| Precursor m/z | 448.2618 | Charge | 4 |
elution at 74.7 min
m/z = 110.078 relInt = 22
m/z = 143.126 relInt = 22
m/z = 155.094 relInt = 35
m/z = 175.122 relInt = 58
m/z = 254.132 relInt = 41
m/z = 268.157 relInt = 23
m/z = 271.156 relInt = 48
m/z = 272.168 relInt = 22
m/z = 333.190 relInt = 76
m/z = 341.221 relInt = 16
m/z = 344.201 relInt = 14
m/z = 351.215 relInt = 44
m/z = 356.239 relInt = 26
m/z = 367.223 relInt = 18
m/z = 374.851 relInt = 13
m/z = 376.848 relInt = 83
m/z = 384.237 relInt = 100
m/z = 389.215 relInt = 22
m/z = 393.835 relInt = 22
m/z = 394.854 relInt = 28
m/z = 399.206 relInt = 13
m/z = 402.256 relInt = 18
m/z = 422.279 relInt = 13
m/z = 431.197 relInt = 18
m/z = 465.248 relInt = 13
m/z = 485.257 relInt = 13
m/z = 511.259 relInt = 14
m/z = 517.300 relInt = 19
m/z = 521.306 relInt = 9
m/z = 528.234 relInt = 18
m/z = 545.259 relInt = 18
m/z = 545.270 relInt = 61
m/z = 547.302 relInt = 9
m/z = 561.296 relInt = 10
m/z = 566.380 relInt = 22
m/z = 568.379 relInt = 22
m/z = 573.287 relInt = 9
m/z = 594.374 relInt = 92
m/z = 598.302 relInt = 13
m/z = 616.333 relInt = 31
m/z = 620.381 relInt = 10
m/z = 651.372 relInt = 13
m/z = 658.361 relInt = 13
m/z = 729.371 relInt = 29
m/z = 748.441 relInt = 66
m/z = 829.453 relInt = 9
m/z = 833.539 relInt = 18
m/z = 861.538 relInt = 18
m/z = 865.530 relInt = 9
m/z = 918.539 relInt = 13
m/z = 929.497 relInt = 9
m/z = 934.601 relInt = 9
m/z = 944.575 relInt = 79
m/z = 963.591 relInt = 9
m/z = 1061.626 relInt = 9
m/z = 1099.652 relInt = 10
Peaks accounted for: y1 = 175.122 | y3 = 333.190 | y5 = 545.270 | y6 = 658.361 | y9 = 929.497 | y9++ = 465.248 | b2 = 271.156 | b3 = 384.237 | b5 = 594.374 | b7 = 748.441 | b8 = 861.538 | b10 = 1061.626 | y4-NH3 = 431.197 | y5-NH3 = 528.234 | b9-H2O = 944.575 | a3 = 356.239 | a5 = 566.380 | a8 = 833.539
Peptide call: NRLPLPGLTVALPDSAR
Match probability: 99%
Lower-ranked matches: none found
Monoisotopic mass: 1789.0210 Da; Matched intensity: 50%; Bond coverage: 10 of 16; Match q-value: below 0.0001; From protein: Isoleucine--tRNA ligase (ileS, Q8NNP0); Taxon: Corynebacterium glutamicum; Observed mass: 1789.018 Da; Order taken from the database: N1-R2, P4-L5, P6-G7, T9-V10, P13-D14, S15-A16

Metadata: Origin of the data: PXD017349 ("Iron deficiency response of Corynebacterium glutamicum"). Organism(s): Corynebacterium glutamicum ATCC 13032. Conditions of this sample: strain: ATCC 13032; genotype: wild type; material: cells; medium: glucose minimal medium; time: late exponential phase; treatment: regular iron; dose: 36 µM iron. The enzyme used for digestion was trypsin. Acquisition was done on TripleTOF 6600.